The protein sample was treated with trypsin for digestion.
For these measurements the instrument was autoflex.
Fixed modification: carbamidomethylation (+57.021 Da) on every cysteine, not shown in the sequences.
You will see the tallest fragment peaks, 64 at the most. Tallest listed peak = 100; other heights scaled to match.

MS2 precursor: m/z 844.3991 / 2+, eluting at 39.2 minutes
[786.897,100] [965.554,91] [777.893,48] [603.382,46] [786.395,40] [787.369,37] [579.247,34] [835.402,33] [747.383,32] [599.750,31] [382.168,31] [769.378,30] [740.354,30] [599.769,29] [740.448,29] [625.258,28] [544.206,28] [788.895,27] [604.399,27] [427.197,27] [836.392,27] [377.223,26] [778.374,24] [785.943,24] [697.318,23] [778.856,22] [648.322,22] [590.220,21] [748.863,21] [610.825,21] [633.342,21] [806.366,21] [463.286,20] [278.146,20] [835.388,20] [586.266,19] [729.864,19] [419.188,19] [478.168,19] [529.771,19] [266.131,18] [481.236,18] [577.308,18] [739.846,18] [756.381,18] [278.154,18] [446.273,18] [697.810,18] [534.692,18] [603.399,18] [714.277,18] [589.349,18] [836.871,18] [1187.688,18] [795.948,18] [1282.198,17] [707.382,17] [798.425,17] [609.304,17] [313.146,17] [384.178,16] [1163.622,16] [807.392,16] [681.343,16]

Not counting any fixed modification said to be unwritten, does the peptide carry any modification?
Yes, it carries phosphorylation on S5.

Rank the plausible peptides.
NPNTS[Phospho]EPQHLLVMK (90%); else NPNT[Phospho]SEPQHLLVMK (5%)

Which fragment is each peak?
965.55 (y8) | 603.38 (y5) | 787.37 (y13²⁺) | 599.75 (b10²⁺) | 740.45 (y6) | 625.26 (b6-H3PO4) | 427.20 (b4) | 377.22 (y3) | 778.37 (y13-H2O²⁺) | 697.32 (b12-NH3²⁺) | 778.86 (y13-NH3²⁺) | 835.39 (precursor-H2O²⁺) | 278.15 (y2) | 534.69 (b9-NH3²⁺) | 589.35 (int(PQHLL)) | 1163.62 (y10-H3PO4)

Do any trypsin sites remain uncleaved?
No site was missed.

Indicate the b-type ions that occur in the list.
b4 and b10.